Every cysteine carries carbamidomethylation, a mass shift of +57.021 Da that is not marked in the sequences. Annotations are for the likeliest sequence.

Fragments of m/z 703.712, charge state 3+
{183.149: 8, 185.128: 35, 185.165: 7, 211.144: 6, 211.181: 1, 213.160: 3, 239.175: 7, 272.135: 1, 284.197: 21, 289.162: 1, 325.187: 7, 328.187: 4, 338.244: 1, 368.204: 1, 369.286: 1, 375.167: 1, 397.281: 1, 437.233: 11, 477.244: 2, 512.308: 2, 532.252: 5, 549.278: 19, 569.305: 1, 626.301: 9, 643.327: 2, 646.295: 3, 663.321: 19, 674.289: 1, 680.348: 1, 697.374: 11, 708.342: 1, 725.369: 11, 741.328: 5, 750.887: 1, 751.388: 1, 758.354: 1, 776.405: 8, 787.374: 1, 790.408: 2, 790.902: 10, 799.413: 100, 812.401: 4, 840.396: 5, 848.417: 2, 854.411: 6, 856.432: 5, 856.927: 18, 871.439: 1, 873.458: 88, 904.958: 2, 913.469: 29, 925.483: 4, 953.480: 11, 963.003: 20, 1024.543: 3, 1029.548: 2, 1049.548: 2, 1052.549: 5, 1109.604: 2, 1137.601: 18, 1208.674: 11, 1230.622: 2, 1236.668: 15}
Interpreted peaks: 799.41 y14++, 873.46 y7, 185.13 b2, 913.47 y16++, 284.20 b3, 963.00 y17++, 549.28 y4, 663.32 y5, 856.93 y15++, 1137.60 b11, 1236.67 b12, 1208.67 a12, 437.23 y7++, 790.90 y14-NH3++, 626.30 PNRSNG internal, 183.15 PL-CO internal, 776.41 y6, 325.19 PLN internal, 185.17 LV-CO internal, 211.14 PL internal, 856.43 y7-NH3, 532.25 y4-NH3, 328.19 VID internal, 646.30 y5-NH3, 213.16 LV internal, 1230.62 y11, 848.42 y15-NH3++, 790.41 y14-H2O++, 1029.55 y9, 904.96 y16-NH3++, 1109.60 a11, 512.31 b5, 397.28 b4, 272.14 y2-NH3, 375.17 NPY internal, 569.31 b11++, 369.29 a4, 751.39 y13++ M+1, 368.20 PNR internal, 289.16 y2, 750.89 y13++
Proposed peptide: ALVIDPNRSNGVPLNPYNR
Estimated probability: 0.99
Other candidates: none
Modifications: none
Elemental formula: C92H149N29O28
Monoisotopic mass: 2108.1127 Da
Matched intensity: 85%
Neutral mass: 2108.114 Da

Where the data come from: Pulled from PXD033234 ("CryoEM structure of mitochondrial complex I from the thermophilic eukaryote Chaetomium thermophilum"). This sample is of Thermochaetoides thermophila origin. Recorded for this sample: material: purified mitochondrial complex I. Enzyme used for proteolysis: trypsin. Note that the data were acquired on Orbitrap Fusion Lumos with HCD fragmentation.